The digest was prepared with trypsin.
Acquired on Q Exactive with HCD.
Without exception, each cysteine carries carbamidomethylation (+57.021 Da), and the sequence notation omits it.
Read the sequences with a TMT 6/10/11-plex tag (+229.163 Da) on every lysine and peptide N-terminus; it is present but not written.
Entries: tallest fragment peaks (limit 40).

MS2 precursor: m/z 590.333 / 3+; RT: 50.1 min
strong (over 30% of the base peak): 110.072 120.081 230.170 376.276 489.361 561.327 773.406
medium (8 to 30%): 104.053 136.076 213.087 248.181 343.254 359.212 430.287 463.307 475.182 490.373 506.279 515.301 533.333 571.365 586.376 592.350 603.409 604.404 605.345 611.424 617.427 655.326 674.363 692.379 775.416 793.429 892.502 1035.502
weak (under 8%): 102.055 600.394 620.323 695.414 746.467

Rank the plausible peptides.
EFVSTVMEQLK (0.99)

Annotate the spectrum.
imm(E) at 102.055 | imm(M) at 104.053 | imm(F) at 120.081 | tag ion at 230.170 | b1 at 359.212 | y1 at 376.276 | y2 at 489.361 | b2 at 506.279 | y3-NH3 at 600.394 | b3 at 605.345 | y3 at 617.427 | b4-H2O at 674.363 | b4 at 692.379 | y4 at 746.467 | b5-H2O at 775.416 | b5 at 793.429 | b6 at 892.502